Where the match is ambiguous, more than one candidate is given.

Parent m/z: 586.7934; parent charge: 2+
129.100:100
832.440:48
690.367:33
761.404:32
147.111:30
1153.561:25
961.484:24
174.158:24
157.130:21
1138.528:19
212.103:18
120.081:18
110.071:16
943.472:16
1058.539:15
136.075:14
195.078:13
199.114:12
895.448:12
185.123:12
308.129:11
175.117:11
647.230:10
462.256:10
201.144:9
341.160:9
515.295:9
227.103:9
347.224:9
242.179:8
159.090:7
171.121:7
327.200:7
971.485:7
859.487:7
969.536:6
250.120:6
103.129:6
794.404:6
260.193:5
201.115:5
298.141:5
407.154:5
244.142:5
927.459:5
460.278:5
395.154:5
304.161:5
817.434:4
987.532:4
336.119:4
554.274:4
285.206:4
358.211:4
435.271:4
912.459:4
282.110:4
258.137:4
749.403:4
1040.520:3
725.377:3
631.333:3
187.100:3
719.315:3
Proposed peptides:
* NPEAALDDSLK, high
Modified residues: none; Molecular formula: C49H81N13O20; Monoisotopic mass: 1171.5721 Da; Cleavages seen: 7 of 10; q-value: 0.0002
Assigned peaks: 147.111 [y1], 195.078 [b2-NH3], 212.103 [b2], 298.141 [internal PEA], 395.154 [b4-NH3], 462.256 [y4], 690.367 [y6], 761.404 [y7], 832.440 [y8], 943.472 [y9-H2O], 961.484 [y9], 1040.520 [y10-H2O], 1058.539 [y10]

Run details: Proteolysis was carried out with trypsin.